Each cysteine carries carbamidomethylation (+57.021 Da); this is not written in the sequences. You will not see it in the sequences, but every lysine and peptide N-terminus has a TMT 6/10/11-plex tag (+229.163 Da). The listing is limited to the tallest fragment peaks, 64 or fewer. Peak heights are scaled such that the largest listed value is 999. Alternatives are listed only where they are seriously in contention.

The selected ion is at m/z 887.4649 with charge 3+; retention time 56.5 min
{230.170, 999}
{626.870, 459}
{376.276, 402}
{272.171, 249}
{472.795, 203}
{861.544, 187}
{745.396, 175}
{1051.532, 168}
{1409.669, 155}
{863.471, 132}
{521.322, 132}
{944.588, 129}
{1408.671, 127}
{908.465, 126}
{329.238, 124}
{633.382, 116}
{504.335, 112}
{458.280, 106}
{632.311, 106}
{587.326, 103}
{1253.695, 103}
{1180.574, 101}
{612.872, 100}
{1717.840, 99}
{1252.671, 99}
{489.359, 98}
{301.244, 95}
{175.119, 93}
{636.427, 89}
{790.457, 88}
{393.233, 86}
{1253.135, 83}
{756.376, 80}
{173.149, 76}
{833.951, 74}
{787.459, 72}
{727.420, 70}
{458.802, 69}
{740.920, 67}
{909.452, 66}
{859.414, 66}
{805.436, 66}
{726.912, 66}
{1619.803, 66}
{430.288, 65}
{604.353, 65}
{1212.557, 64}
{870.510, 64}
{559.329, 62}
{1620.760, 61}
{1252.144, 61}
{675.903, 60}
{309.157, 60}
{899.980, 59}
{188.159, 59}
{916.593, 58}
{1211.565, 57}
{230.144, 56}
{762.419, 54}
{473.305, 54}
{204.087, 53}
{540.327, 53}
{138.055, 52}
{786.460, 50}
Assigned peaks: 376.276 -> y1 +K; 504.335 -> y2 +Q; 633.382 -> y3 +E; 762.419 -> y4 +E; 863.471 -> y5 +T; 1051.532 -> y7 +GM; 1180.574 -> y8 +E; 1408.671 -> y10 +PM; 329.238 -> b1 +V; 458.280 -> b2 +E; 587.326 -> b3 +E; 944.588 -> b4 +K; 472.795 -> b4^2; 521.322 -> b5^2 +P; 626.870 -> b7^2 +PN; 740.920 -> b9^2 +PM; 805.436 -> b10^2 +E; 833.951 -> b11^2 +G; 745.396 -> y4-NH3; 301.244 -> a1; 430.288 -> a2; 559.329 -> a3; 916.593 -> a4; 309.157 -> int. PPN; 230.170 -> whole tag; 1409.669 -> y10+i
Putative IDs: {"VEEKPPNPMEGMTEEQK": "99%"}
Mods: only the fixed ones; Formula: C106[13C]12H193N24[15N]3O37S2; Calculated mass: 2659.3806 Da; Precursor mass error: -2.9 ppm; Bonds covered: 14 of 16; Neutral mass: 2659.373 Da

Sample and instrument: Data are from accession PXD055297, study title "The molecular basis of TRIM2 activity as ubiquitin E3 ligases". Organisms in this study: Homo sapiens and Mus musculus. Conditions of this sample: method: TMT isobaric labelling, high pH reversed-phase fractionation, nanoLC-MS/MS DDA; fraction: fraction 10. The protease used was trypsin. Fragmentation was done with HCD.